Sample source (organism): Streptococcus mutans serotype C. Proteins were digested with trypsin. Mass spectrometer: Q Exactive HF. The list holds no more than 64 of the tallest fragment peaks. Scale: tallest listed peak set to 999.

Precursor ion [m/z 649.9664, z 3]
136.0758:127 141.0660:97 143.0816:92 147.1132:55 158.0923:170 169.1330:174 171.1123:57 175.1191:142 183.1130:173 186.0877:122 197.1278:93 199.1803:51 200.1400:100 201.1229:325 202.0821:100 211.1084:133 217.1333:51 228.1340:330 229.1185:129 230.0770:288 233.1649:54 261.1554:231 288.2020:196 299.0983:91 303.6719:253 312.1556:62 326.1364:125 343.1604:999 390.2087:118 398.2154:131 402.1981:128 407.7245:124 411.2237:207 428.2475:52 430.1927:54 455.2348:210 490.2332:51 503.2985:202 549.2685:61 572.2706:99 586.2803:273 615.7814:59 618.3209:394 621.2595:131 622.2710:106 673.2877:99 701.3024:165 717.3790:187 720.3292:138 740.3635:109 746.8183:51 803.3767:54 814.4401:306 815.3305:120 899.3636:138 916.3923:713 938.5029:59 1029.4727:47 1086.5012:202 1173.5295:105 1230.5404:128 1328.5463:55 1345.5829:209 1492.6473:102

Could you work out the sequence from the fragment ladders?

The uncharged mass of the precursor at m/z 649.9664 (3+) is 1946.877 Da.

y ions read from the C-terminal end; the starting point is water plus a proton (19.018):
y1 147.1132: +128.0954 = K
y2 261.1554: +114.0422 = N
y3 398.2154: +137.0600 = H
y4 455.2348: +57.0194 = G
y5 586.2803: +131.0455 = M
y6 701.3024: +115.0221 = D
y7 815.3305: +114.0281 = N
y8 916.3923: +101.0618 = T
y9 1029.4727: +113.0804 = L/I
y10 1086.5012: +57.0285 = G
y11 1173.5295: +87.0283 = S
y12 1230.5404: +57.0109 = G
y13 1345.5829: +115.0425 = maybe D
y14 1492.6473: +147.0644 = F
Mass difference, last y ion to MH+: 455.24 = an open gap

b series | from N-terminus | start H+ (1.007):
b2 228.1340: +227.1267 = a gap that may be A + R, or L/I + N, or Q + V (this step gives no order)
b3 343.1604: +115.0264 = D

Between the cleavages of b 343.1604 and y 1492.6473, by the precursor mass: 113.08 = L/I

Together the steps give <gap 227.1267>DLF<gap 115.0425>GSGLTNDMGHNK, with each open stretch written as its mass. Read L as L or I.

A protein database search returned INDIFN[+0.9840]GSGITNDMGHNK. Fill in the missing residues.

227.1267 Da is IN, whose residues add up to 227.127.
115.0425 Da is N[+0.9840], whose residues add up to 115.027.
Its calculated mass is 1946.879 Da, and the precursor gives 1946.877.

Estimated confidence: confident, 99%
Interpreted peaks: 147.1132 -> y1; 261.1554 -> y2; 398.2154 -> y3; 455.2348 -> y4; 586.2803 -> y5; 701.3024 -> y6; 815.3305 -> y7; 916.3923 -> y8; 1029.4727 -> y9; 1086.5012 -> y10; 1173.5295 -> y11; 1230.5404 -> y12; 615.7814 -> y12(2+); 1345.5829 -> y13; 673.2877 -> y13(2+); 1492.6473 -> y14; 746.8183 -> y14(2+); 803.3767 -> y15(2+); 228.1340 -> b2; 343.1604 -> b3; 899.3636 -> y8-NH3; 1328.5463 -> y13-NH3; 211.1084 -> b2-NH3; 326.1364 -> b3-NH3; 200.1400 -> a2; 171.1123 -> internal-GI; 201.1229 -> internal-DI-CO; 202.0821 -> internal-GSG; 229.1185 -> internal-DI; 230.0770 -> internal-ND